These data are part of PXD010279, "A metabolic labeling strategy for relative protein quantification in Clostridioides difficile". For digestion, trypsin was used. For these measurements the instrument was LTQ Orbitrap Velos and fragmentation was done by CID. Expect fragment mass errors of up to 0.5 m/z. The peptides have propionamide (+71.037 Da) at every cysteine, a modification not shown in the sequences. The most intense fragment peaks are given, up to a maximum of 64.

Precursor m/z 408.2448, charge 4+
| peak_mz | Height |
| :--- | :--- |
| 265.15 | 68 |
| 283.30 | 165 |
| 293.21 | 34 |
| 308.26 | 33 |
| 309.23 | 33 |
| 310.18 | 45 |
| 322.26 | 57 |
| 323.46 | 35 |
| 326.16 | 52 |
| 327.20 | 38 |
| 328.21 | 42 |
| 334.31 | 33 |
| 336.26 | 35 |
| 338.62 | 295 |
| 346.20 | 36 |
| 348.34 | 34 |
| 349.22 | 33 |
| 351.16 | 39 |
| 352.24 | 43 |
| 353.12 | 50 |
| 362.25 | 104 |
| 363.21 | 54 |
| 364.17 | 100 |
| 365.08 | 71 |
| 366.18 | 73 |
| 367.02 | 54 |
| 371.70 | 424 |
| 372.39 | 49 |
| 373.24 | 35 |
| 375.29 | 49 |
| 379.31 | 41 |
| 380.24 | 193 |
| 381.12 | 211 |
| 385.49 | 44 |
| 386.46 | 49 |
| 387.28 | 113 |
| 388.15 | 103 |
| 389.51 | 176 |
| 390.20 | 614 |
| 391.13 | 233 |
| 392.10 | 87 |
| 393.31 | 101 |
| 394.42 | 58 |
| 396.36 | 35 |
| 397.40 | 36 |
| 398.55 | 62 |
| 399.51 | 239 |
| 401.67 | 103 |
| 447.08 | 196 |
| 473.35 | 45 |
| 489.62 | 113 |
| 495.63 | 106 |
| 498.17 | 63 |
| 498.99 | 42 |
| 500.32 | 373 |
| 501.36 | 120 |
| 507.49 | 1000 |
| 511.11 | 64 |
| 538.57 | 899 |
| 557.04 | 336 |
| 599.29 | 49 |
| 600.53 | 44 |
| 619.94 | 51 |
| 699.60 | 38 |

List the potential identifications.
QYLLVGEKPVKVEK
Confidence in the match: probable

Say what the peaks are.
371.70 y10 3+
375.29 y3
387.28 b3-H2O
393.31 b7-H2O 2+
447.08 y12 3+
500.32 b4-H2O
501.36 b4-H2O 13C
507.49 y9 2+
557.04 y10 2+

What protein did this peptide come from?
ABC-type transport system, oligopeptide-family solute-binding protein (appA, Q183A6), residues 134 to 147.